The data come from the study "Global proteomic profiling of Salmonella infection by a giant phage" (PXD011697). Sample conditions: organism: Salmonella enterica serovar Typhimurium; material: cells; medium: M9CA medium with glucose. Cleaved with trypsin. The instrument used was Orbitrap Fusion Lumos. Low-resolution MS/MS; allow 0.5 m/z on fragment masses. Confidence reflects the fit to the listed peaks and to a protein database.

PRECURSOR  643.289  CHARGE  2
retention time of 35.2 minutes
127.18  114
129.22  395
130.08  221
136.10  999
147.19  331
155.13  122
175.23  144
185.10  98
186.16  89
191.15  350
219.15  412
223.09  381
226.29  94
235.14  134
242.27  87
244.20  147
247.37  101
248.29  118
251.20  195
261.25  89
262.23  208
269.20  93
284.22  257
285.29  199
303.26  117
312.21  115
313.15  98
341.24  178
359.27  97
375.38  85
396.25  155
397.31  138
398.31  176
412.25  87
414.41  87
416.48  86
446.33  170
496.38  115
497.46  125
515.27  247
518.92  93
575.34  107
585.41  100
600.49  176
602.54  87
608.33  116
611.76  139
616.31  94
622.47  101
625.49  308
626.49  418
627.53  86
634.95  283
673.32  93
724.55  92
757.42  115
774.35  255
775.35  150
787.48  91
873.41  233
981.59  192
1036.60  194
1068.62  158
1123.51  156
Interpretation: M[+15.9949]ASGANYEAIDK
Certainty: about even, 50%
Could also be: M[+15.9949]ASGANYEALDK [about even, 50%]
Leucine and isoleucine cannot be told apart here.
Measured neutral mass: 1284.563 Da
Peak labels under the best match: 147.19 y1; 262.23 y2; 375.38 y3; 446.33 y4; 575.34 y5; 219.15 b2; 129.22 y1-H2O; 244.20 y2-H2O; 191.15 a2; 136.10 Imm-Y